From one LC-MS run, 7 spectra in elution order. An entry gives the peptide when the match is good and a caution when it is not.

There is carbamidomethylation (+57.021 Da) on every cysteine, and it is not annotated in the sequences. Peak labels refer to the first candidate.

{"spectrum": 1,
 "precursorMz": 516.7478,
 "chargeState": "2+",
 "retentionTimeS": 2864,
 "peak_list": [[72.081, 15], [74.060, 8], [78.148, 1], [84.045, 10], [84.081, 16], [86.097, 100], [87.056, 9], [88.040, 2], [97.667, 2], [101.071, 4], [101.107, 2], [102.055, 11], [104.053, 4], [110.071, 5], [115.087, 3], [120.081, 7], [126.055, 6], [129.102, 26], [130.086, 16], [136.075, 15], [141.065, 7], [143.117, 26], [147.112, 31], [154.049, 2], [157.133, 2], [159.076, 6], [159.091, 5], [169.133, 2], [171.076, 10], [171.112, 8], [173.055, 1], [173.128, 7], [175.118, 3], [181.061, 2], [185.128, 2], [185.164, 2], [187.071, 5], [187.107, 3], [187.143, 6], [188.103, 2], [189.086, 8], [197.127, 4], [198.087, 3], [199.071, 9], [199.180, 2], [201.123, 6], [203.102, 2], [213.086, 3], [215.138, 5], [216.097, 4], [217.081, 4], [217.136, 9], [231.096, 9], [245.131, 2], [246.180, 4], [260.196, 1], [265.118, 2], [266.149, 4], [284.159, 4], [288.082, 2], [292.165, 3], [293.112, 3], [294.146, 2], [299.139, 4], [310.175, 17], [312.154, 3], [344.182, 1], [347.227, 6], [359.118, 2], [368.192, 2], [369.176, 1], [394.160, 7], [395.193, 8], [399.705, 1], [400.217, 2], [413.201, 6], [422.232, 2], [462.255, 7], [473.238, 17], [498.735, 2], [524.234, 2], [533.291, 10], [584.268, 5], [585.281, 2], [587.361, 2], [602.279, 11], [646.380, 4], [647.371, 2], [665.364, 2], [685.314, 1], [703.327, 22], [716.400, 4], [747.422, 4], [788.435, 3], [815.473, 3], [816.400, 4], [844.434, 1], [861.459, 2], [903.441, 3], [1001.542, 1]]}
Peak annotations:
y1 +K	147.112
y2 +Y	310.175
y3 +Y	473.238
y4 +E	602.279
y5 +T	703.327
y7 +SL	903.441
b2 +ES	217.081
y1-H2O	129.102
y1-NH3	130.086
y2-H2O	292.165
y4-H2O	584.268
y5-H2O	685.314
y6-H2O^2	399.705
b2-H2O	199.071
b3-H2O	312.154
b4-H2O	413.201
a1	102.055
a2	189.086
SL-CO internal	173.128
LT-CO internal	187.143
LT-H2O internal	197.127
SL internal	201.123
TE-CO internal	203.102
TE-H2O internal	213.086
LT internal	215.138
TE internal	231.096
EY-CO internal	265.118
EY internal	293.112
LTE internal	344.182
TEY internal	394.160
T immonium	74.060
E-H2O immonium	84.045
K-NH3 immonium	84.081
L/I immonium	86.097
K immonium	101.107
Y immonium	136.075
Best candidate: ESLTEYYK
Assignment confidence: very strong
Modifications: none | Error: -0.1 ppm

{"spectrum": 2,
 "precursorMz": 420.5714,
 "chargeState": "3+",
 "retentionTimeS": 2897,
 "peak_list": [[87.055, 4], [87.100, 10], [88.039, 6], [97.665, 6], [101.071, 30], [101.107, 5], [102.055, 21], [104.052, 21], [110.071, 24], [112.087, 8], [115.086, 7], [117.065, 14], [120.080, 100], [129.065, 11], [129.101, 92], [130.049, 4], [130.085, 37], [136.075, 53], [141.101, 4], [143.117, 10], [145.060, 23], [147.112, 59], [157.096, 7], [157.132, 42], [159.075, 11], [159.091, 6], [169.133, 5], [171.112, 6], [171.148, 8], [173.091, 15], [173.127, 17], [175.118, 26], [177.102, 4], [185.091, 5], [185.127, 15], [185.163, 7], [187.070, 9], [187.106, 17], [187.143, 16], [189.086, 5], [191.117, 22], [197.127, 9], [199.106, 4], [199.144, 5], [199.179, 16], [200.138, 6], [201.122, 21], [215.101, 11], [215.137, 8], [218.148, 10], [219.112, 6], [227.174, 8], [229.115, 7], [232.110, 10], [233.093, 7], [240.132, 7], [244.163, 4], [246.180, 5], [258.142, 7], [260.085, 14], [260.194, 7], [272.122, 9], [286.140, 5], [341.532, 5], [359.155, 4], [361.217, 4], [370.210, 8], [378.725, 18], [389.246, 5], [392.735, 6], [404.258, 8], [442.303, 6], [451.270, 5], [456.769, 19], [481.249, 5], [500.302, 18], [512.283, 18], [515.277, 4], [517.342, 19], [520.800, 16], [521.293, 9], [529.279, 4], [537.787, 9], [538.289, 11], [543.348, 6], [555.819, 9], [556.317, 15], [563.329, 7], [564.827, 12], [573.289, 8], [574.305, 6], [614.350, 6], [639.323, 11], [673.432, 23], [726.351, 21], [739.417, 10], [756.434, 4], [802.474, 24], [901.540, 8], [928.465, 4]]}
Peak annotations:
y1 +K	147.112
y3 +TR	404.258
y4 +I	517.342
y6 +GV	673.432
y7 +E	802.474
y8 +V	901.540
y8^2	451.270
b2 +SG	145.060
b3 +D	260.085
b4 +V	359.155
y1-H2O	129.101
y1-NH3	130.085
y7-H2O^2	392.735
a2	117.065
D immonium	88.039
K immonium	101.107
E immonium	102.055
R-NH3 immonium	112.087
Best candidate: SGDVVEGVITRK
Assignment confidence: strong
Modifications: none | Error: +3.4 ppm

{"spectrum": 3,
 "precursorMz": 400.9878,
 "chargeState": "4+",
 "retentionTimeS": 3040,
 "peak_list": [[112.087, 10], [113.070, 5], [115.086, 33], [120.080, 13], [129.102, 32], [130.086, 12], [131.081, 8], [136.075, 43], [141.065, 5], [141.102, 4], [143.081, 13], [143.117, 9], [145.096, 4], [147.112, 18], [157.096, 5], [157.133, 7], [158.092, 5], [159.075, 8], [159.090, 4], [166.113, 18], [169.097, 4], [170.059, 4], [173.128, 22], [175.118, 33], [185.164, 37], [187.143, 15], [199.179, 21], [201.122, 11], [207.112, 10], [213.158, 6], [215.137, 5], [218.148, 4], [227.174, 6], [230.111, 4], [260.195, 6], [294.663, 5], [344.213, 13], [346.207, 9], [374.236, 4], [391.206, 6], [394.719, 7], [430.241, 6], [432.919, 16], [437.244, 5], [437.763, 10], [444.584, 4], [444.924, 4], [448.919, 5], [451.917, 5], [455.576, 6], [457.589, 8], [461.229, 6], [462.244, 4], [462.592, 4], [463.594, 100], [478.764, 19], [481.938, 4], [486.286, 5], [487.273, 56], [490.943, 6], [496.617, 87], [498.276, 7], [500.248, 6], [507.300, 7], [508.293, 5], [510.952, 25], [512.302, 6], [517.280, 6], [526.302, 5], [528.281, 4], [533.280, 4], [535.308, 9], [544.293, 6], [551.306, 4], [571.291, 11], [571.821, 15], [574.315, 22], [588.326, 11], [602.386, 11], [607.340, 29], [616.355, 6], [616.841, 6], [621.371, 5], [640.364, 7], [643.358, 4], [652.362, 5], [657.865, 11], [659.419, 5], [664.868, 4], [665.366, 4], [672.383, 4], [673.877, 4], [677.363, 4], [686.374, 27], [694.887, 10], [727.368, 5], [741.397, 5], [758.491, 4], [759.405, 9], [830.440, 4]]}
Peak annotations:
y1 +R	175.118
y3 +VY	437.244
y5 +LA	621.371
y7^2 +PR	437.763
y8^3 +R	344.213
y11^3 +TAE	444.584
y12^2 +G	694.887
y12^3	463.594
y13^3 +V	496.617
b2 +IV	213.158
y1-NH3	158.092
y8-NH3^2	507.300
y9-NH3^2	571.821
y10-NH3^2	607.340
y11-NH3^2	657.865
y12-NH3^2	686.374
a2	185.164
GTA internal	230.111
R-NH3 immonium	112.087
Y immonium	136.075
Best candidate: IVGTAERPRLAVYR
Assignment confidence: moderate

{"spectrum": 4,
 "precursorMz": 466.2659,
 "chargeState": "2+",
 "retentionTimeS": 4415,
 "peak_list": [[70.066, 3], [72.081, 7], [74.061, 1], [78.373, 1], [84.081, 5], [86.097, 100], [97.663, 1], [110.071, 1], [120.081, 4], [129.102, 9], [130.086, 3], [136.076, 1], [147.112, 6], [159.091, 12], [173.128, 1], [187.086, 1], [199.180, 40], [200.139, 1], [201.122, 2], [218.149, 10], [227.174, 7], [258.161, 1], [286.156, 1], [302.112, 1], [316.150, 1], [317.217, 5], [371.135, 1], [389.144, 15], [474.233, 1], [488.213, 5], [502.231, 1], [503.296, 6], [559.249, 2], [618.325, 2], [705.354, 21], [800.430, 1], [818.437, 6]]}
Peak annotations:
y1 +K	147.112
y2 +A	218.149
y3 +V	317.217
y4 +W	503.296
y5 +D	618.325
y6 +S	705.354
y7 +L	818.437
b2 +LL	227.174
y1-H2O	129.102
y1-NH3	130.086
y2-H2O	200.139
y2-NH3	201.122
y7-H2O	800.430
a2	199.180
WV-CO internal	258.161
WV internal	286.156
DW internal	302.112
LSD internal	316.150
SDW-H2O internal	371.135
SDW internal	389.144
SDWV internal	488.213
LSDW internal	502.231
V immonium	72.081
K-NH3 immonium	84.081
L/I immonium	86.097
W immonium	159.091
Best candidate: LLSDWVAK
Assignment confidence: very strong
Modifications: none | Error: -0.2 ppm

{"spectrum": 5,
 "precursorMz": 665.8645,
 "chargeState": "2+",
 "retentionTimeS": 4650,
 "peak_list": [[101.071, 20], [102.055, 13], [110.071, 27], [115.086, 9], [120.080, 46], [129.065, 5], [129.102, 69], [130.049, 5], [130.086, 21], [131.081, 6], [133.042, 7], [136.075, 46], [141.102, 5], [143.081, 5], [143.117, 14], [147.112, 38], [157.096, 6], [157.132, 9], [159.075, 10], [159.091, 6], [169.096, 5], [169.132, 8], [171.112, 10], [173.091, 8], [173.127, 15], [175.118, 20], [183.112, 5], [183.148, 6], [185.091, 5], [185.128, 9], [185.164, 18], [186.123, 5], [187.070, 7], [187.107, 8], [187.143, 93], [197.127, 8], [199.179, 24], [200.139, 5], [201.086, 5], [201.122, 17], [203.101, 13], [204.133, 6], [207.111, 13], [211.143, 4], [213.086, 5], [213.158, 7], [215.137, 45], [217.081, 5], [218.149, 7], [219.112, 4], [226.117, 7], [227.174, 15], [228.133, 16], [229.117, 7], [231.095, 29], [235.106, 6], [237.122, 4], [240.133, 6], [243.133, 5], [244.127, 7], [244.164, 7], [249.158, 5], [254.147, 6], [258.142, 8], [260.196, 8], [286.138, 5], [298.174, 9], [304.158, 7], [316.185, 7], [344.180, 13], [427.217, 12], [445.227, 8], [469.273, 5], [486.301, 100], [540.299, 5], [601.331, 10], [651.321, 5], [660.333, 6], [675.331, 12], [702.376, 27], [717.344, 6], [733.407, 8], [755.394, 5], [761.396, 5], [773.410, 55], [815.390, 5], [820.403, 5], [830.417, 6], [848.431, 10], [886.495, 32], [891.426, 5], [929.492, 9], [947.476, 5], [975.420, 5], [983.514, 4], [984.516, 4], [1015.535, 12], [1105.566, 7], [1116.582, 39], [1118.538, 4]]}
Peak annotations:
y1 +R	175.118
y4 +PIT	486.301
y5 +D	601.331
y6 +T	702.376
y7 +A	773.410
y8 +L	886.495
y9 +E	1015.535
y10 +T	1116.582
b2 +TI	215.137
b3 +T	316.185
b4 +E	445.227
y4-NH3	469.273
y7-H2O	755.394
b2-H2O	197.127
b3-H2O	298.174
b4-H2O	427.217
b5-H2O	540.299
a2	187.143
ITE internal	344.180
E immonium	102.055
Best candidate: TITELATDPITR
Assignment confidence: very strong
Modifications: none | Error: +0.3 ppm

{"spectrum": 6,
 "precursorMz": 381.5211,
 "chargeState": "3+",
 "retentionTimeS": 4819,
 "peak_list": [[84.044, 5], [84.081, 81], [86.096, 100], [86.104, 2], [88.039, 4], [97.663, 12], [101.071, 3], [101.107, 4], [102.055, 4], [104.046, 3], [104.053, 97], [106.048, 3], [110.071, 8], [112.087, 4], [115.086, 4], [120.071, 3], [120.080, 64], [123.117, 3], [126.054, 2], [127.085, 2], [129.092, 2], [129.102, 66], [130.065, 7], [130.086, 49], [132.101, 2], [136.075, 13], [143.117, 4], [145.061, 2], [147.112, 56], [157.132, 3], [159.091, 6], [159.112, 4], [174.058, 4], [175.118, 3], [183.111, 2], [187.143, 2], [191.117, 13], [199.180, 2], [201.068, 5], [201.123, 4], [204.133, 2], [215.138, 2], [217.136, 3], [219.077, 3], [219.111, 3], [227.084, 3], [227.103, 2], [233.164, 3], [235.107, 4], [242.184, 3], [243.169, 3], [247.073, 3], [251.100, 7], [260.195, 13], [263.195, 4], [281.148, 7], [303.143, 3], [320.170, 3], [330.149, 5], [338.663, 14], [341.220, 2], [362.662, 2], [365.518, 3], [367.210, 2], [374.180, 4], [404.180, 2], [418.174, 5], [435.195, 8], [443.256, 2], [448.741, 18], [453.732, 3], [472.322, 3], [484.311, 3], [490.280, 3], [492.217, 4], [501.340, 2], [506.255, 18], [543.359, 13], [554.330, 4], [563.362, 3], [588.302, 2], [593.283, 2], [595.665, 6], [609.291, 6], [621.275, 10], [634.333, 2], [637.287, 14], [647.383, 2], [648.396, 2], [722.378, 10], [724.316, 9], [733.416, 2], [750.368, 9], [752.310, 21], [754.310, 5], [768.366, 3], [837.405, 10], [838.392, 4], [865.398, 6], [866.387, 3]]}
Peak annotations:
y1 +K	147.112
y2 +L	260.195
y5 +RWM	733.416
y5^2	367.210
y6^2 +Y	448.741
y7^2 +D	506.255
b2 +MD	247.073
b5 +YRW	752.310
y1-H2O	129.102
y1-NH3	130.086
y2-H2O	242.184
y2-NH3	243.169
a2	219.077
a5	724.316
YR internal	320.170
DYR internal	435.195
DYRW internal	621.275
YRWM internal	637.287
K-NH3 immonium	84.081
L/I immonium	86.096
D immonium	88.039
K immonium	101.107
M immonium	104.053
R-NH3 immonium	112.087
Y immonium	136.075
W immonium	159.091
Best candidate: MDYRWMLK
Assignment confidence: strong
Modifications: none | Error: +0.2 ppm

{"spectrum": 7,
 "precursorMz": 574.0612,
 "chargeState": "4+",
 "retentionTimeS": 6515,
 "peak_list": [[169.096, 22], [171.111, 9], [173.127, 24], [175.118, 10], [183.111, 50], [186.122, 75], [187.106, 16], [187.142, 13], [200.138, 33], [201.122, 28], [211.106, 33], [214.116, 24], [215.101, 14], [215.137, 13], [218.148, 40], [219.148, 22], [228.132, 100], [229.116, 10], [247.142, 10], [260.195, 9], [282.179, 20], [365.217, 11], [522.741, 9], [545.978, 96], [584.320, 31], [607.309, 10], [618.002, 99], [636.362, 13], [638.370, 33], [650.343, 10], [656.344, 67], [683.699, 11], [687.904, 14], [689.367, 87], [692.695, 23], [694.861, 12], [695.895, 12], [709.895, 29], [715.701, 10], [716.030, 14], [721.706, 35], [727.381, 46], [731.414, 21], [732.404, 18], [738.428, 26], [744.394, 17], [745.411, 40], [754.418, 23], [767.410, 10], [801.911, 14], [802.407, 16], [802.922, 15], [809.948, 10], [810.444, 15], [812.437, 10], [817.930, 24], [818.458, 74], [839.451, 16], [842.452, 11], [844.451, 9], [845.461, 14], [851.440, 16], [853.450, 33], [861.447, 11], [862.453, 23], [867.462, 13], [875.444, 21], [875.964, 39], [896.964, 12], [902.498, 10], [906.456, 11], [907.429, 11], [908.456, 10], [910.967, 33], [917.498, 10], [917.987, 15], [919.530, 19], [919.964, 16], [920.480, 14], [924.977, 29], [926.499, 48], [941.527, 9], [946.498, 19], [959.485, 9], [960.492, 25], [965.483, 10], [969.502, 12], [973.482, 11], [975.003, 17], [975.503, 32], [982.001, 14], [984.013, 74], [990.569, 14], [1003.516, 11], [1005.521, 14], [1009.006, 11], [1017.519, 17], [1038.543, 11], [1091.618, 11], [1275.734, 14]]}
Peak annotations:
y2 +AK	218.148
y3 +F	365.217
y3^2	183.111
y8	919.530
y9 +A	990.569
y10 +T	1091.618
y15^2	818.458
y15^3	545.978
y16^3 +D	584.320
y17^2 +T	926.499
y17^3	618.002
y18^2 +D	984.013
y18^3	656.344
y19^3 +V	689.367
y20^3 +N	727.381
b2 +IN	228.132
b19^2	1038.543
b19^3	692.695
y2-NH3	201.122
y6-H2O	731.414
y6-NH3	732.404
y8-NH3	902.498
y15-NH3^2	809.948
y16-NH3^2	867.462
y17-H2O^2	917.498
y17-NH3^2	917.987
y18-H2O^2	975.003
y18-NH3^2	975.503
b2-NH3	211.106
a2	200.138
GI internal	171.111
NV-CO internal	186.122
VD-CO internal	187.106
NV internal	214.116
VD internal	215.101
VF-CO internal	219.148
EV internal	229.116
VF internal	247.142
y15-NH3^2+i	810.444
Best candidate: INVDTDGRLAFTAGIREVFAK
Assignment confidence: strong
Modifications: none | Error: -3.0 ppm

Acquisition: Proteins were proteolysed with trypsin. Fragmentation was carried out by HCD, with Q Exactive Plus as the instrument.